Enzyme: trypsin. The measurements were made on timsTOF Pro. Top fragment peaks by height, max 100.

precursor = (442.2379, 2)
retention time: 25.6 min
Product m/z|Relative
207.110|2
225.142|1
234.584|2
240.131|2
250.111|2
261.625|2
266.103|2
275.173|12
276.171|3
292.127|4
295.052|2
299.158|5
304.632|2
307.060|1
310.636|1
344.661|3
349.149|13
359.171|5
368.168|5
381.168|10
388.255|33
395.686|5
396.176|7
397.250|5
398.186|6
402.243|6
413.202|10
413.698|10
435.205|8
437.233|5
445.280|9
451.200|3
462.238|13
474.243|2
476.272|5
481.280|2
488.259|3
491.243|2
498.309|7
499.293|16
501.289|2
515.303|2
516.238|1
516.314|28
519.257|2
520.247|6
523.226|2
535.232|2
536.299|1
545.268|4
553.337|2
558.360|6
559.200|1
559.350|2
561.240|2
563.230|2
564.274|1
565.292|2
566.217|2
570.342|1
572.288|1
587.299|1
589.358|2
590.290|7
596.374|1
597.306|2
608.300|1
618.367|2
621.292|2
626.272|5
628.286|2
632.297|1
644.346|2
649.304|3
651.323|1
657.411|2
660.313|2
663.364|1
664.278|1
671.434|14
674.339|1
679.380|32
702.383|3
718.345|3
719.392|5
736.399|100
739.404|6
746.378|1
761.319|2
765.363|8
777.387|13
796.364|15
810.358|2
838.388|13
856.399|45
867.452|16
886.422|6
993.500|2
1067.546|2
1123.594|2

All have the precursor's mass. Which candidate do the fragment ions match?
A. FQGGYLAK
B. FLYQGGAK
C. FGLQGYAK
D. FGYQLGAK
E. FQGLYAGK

Answer: D
Per candidate, the matched b and y ions number 1 for A, 2 for B, 2 for C, 5 for D and 2 for E.

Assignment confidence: 0.98
Peaks accounted for: y3 = 275.17 | internal-GYQ = 349.15 | y4 = 388.26 | internal-GYQL = 462.24 | y5-NH3 = 499.29 | y5 = 516.31 | b6-NH3 = 649.30 | y6 = 679.38 | y7 = 736.40